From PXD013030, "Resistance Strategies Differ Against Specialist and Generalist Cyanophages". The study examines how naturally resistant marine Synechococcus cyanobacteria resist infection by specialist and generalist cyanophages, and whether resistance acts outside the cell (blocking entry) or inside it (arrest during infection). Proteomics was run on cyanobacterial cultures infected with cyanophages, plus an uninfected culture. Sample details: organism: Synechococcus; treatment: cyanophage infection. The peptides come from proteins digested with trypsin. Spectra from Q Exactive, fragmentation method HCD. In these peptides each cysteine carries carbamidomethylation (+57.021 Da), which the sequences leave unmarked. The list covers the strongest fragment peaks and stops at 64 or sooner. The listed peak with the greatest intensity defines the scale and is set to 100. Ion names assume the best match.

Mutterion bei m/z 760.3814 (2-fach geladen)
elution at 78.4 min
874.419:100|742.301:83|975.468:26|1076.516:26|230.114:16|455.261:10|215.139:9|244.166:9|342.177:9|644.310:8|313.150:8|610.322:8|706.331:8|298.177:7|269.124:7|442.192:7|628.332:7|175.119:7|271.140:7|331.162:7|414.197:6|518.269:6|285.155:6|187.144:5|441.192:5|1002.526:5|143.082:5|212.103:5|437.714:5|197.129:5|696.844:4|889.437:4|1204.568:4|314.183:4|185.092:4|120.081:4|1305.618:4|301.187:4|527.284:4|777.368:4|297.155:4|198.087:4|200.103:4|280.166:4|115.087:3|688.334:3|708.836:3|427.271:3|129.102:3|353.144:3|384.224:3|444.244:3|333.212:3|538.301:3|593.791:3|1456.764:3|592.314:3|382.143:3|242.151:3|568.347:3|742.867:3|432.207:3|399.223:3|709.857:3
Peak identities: 115.087 = int AA-28; 143.082 = int AA; 175.119 = y1; 187.144 = a2; 197.129 = b2-18; 212.103 = int TQ-18; 215.139 = b2; 230.114 = int TQ; 298.177 = b3-18; 313.150 = int TTQ-18; 331.162 = int TTQ; 432.207 = int TTQT; 437.714 = y9^2; 444.244 = b4; 518.269 = y5; 527.284 = b5-18; 593.791 = y12-18^2; 628.332 = b6-18; 644.310 = y13-18^2; 706.331 = y7; 777.368 = y8; 874.419 = y9; 975.468 = y10; 1076.516 = y11; 1204.568 = y12; 1305.618 = y13
Peptide call: LTTQTTPAGMSAANR (99%)
Modified residues: none; Formula: C61H106N20O23S; Calculated mass: 1518.7460 Da; Error: +1.5 ppm; Matched intensity: 54%; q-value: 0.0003